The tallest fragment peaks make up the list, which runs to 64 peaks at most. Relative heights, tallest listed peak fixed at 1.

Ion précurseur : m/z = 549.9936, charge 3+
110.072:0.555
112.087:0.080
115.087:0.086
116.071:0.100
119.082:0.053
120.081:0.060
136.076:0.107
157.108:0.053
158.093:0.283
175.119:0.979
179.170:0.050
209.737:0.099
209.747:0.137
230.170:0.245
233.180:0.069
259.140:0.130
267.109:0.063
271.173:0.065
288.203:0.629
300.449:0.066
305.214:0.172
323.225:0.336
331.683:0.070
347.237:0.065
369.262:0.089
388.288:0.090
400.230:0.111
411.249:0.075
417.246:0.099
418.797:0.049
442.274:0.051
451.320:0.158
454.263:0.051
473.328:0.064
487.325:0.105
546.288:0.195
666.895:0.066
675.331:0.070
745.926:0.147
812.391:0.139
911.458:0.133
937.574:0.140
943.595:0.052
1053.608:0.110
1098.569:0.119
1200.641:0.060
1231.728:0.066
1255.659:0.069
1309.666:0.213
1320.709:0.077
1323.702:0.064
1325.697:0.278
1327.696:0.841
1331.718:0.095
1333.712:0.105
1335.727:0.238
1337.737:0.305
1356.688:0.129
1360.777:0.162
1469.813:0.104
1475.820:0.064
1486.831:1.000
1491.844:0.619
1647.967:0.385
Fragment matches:
175.119 → y1 +R
288.203 → y2 +I
417.246 → y3 +E
546.288 → y4 +E
675.331 → y5 +E
812.391 → y6 +H
911.458 → y7 +V
369.262 → b1^2+ +(+304.21)-K(+304.21)
418.797 → b2^2+ +V
487.325 → b3^2+ +H
1231.728 → b5 +EE
1360.777 → b6 +E
157.108 → y1-18
158.093 → y1-17
271.173 → y2-17
1647.967 → p
110.072 → imm. H
112.087 → imm. R-17
305.214 → intact tag
Rank 1: (+304.21)-K(+304.21)VHEEEIR
Assignment confidence: confident
Elemental formula: C60[13C]14H124N16[15N]4O21; Precursor mass error: -0.7 ppm; Source protein: Desmin (DES, P17661); Protein positions: 241-248; Neutral mass: 1646.959 Da

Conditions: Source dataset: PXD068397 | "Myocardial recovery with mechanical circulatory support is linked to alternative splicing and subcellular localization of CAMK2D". The sample derives from Homo sapiens. Peptides were generated by digestion with trypsin. Measured on Q Exactive HF-X. The software merged each recognised isotope cluster into one peak at charge 1.